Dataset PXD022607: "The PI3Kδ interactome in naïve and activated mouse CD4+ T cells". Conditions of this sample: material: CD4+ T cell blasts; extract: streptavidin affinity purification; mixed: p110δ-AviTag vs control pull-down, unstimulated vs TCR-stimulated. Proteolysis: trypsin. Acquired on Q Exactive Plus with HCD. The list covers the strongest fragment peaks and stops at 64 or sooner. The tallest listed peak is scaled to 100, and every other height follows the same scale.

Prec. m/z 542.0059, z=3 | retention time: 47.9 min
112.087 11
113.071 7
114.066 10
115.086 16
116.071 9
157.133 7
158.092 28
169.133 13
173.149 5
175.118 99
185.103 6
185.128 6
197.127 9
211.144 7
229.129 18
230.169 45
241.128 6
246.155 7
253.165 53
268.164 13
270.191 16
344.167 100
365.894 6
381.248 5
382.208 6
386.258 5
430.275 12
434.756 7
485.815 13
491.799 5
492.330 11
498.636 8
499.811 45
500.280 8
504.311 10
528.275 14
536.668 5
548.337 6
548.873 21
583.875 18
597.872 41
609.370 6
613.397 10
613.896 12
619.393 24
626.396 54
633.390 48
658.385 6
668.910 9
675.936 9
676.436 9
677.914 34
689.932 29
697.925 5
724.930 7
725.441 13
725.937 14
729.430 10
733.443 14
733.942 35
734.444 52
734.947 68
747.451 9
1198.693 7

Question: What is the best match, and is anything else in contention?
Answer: LREELK[+229.1629]PVALAR
Probability correct: 0.99

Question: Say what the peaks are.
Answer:
175.118: y1
246.155: y2
430.275: y4
626.396: y6
492.330: y7 2+
548.873: y8 2+
613.397: y9 2+
677.914: y10 2+
504.311: y11 3+
270.191: b2
528.275: b4
499.811: b6 2+
548.337: b7 2+
597.872: b8 2+
633.390: b9 2+
689.932: b10 2+
158.092: y1-NH3
229.129: y2-NH3
609.370: y6-NH3
668.910: y10-H2O 2+
747.451: y11-NH3 2+
253.165: b2-NH3
382.208: b3-NH3
500.280: a4
157.133: internal AL-CO
169.133: internal PV-CO
185.128: internal AL
197.127: internal PV
268.164: internal PVA
381.248: internal PVAL
729.430: internal EELK[+229.1629]
112.087: Imm-R-NH3
230.169: cleaved tag
613.896: y9 2+ M+1